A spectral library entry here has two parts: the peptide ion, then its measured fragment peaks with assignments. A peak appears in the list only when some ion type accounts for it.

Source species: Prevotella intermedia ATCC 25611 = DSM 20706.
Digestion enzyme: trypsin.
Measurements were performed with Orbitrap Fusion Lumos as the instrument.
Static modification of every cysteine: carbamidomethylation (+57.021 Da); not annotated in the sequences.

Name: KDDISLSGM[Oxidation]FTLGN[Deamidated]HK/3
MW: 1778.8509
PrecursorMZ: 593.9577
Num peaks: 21
110.071 243 imm H
120.080 907 imm F
129.102 635 y1-H2O
147.112 309 y1
266.161 291 y2-H2O
284.172 628 y2
399.702 229 b8-H2O++
456.220 525 y4
472.239 218 b4
541.263 199 b5-H2O
554.760 248 y10++
559.272 323 b5
569.304 588 y5
572.623 227 parent-CH4SO+++
670.354 934 y6
672.360 316 b6
816.417 710 b8
817.418 999 y7
899.450 226 b9-CH4SO
963.446 481 b9
1108.512 211 y10
Match probability: 98%